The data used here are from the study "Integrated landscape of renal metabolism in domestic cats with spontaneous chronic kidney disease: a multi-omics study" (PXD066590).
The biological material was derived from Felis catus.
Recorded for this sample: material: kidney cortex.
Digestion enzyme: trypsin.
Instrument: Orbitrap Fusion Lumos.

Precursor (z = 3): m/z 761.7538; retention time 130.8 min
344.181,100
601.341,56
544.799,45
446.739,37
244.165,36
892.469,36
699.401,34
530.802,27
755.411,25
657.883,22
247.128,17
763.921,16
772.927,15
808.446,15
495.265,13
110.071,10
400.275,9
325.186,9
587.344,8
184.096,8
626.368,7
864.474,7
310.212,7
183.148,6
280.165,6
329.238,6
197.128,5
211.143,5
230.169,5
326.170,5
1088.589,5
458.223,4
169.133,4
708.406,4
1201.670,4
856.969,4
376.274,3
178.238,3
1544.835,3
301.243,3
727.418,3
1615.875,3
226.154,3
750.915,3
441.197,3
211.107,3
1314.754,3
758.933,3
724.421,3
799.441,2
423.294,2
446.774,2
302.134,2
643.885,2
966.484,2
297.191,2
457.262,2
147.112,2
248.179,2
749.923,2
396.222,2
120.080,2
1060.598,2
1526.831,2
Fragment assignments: 376.274 -> y1 +K[TMT6plex], 587.344 -> b6++, 643.885 -> b7++ +L, 708.406 -> b8++ +E, 1544.835 -> b9 +E, 772.927 -> b9++, 1615.875 -> b10 +A, 808.446 -> b10++, 244.165 -> y2-H2O++, 699.401 -> b8-H2O++, 1526.831 -> b9-H2O, 763.921 -> b9-H2O++, 799.441 -> b10-H2O++
Peptide matches:
1. [TMT6plex]-EN[Deamidated]EK[TMT6plex]GRLEEAYEK[TMT6plex]: probable, 90%
PTMs: a TMT 6/10/11-plex tag on the N-terminus, deamidation on N2, a TMT 6/10/11-plex tag on K4 and a TMT 6/10/11-plex tag on K13; Monoisotopic mass: 2282.2363 Da; Mass error: +1.4 ppm; Matched intensity: 21%; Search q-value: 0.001; Protein: Exocyst complex component Sec8 (EXOC4, A0ABI7WRG9); Protein's organism: Felis catus; Residues whose order the peaks leave open: E1-R6, Y11-E12